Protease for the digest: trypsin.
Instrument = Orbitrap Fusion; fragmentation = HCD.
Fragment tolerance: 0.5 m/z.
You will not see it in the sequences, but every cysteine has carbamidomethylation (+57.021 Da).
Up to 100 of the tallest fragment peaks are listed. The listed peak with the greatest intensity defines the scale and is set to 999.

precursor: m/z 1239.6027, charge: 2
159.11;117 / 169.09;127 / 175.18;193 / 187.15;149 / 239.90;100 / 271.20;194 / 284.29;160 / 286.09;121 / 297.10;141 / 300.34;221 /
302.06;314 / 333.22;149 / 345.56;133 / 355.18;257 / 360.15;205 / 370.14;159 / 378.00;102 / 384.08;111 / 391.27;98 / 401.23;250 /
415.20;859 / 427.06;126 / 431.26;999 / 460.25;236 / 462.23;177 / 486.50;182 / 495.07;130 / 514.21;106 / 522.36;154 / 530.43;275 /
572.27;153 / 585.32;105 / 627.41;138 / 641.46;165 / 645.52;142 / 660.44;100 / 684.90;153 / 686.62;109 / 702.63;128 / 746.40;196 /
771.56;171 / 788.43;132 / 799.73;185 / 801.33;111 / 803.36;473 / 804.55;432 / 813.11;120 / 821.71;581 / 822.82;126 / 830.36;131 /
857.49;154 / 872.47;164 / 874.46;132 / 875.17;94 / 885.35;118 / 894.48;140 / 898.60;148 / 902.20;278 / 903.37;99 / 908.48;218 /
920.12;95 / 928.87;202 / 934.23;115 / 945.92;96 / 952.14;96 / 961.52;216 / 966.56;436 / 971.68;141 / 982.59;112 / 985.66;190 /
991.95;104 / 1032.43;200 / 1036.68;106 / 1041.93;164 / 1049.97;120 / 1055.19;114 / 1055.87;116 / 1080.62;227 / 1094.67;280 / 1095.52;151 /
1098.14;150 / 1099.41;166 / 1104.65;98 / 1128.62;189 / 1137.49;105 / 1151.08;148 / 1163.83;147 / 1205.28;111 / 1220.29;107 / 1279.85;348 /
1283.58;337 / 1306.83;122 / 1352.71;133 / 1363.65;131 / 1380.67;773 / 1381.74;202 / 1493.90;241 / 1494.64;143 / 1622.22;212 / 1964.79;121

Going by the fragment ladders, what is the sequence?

The precursor m/z of 1239.6027 at charge 2+ translates to a neutral mass of 2477.191 Da.

y ladder (C-terminus first), start = water + proton (19.018):
y1 175.18: +156.16 = R
y3 360.15: +184.97 = maybe A + N, or G + K/Q; order not shown
y4 431.26: +71.11 = A
y5 530.43: +99.17 = V
y6 645.52: +115.09 = D
y7 746.40: +100.88 = T
y8 803.36: +56.96 = G
y9 966.56: +163.20 = Y
y10 1094.67: +128.11 = K/Q
y12 1279.85: +185.18 = maybe A + N, or G + K/Q; order not shown
y13 1380.67: +100.82 = T
y14 1493.90: +113.23 = L/I
Subtract the last y ion from the whole peptide (MH+): 984.30 = residues left unassigned

Reading the b ions from the N-terminus, with a proton (1.007) as the start:
b2 300.34: +299.33 = maybe L/I + W; order not shown
b3 415.20: +114.86 = D
b4 514.21: +99.01 = V
b5 585.32: +71.11 = A
b? 857.49: +272.17 = residues left unassigned
b? 985.66: +128.17 = K/Q

These singly charged ions give only part of the sequence: [gap 299.33]DVA[gap 272.17](K/Q)LT[gap 185.18](K/Q)YGTDVA[gap 184.97]R. L = Leu or Ile.

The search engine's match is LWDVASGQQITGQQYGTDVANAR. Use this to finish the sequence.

Gap 299.33 -> LW (299.163)
Gap 272.17 -> SGQ (272.112)
Gap 185.18 -> GQ (185.080)
Gap 184.97 -> NA (185.080)
The whole peptide comes to 2477.194 Da, against 2477.191 measured.

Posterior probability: 0.99
Explained peaks:
175.18	y1
360.15	y3
431.26	y4
530.43	y5
645.52	y6
746.40	y7
803.36	y8
966.56	y9
1094.67	y10
1279.85	y12
1380.67	y13
1493.90	y14
300.34	b2
415.20	b3
514.21	b4
585.32	b5
857.49	b8
985.66	b9
627.41	y6-H2O
1080.62	b10-H2O
486.50	a4
159.11	imm. W
1095.52	y10 iso1
1381.74	y13 iso1